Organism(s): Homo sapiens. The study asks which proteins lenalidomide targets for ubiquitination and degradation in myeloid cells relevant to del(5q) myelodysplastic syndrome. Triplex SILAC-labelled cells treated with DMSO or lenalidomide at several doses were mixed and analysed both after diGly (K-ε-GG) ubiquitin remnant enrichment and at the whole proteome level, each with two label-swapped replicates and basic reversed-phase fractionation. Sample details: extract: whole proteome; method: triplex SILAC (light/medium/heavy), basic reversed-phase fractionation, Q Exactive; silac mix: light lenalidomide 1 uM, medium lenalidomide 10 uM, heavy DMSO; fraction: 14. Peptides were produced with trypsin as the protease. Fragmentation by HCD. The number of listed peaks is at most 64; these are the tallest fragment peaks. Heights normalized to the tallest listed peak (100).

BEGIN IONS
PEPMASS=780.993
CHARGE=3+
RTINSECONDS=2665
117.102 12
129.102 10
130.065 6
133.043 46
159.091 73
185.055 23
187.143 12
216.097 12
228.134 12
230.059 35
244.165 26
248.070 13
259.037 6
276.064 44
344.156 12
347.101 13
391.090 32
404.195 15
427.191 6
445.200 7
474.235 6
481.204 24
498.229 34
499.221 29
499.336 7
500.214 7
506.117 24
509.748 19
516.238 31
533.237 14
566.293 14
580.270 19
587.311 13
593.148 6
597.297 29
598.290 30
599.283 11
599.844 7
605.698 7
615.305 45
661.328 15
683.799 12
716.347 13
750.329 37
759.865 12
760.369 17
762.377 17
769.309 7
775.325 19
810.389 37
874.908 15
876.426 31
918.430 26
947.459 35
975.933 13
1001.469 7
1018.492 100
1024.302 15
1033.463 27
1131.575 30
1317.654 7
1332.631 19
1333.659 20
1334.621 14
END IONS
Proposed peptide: C(+57.02)DDDSETSNWIAANTKEC(+57.02)PK - 99%
Modified residues: carbamidomethylation on C1 and carbamidomethylation on C18 | Chemical formula: C94H145N27O39S2 | Intensity explained: 59% | Bond coverage: 17 of 19 | Taxon: Homo sapiens | Order not fixed by the main ion series: C1-D2, P19-K20
Peak identities:
1018.492: y9
159.091: W immonium
133.043: a1
276.064: b2
810.389: y14^2
947.459: y8
391.090: b3
876.426: y7
1131.575: y10
1033.463: y18^2
918.430: y16^2
244.165: y2
506.117: b4
509.748: y9^2
775.325: parent-NH3^3
760.369: y13^2 isotope
762.377: y6
874.908: y15^2
661.328: y5
404.195: y3
1024.302: b9
533.237: y4
566.293: y10^2
716.347: y12^2
975.933: y17^2
248.070: a2
216.097: internal NT
759.865: y13^2
129.102: y1-H2O
1317.654: y11
1001.469: y9-NH3
474.235: y8^2
593.148: b5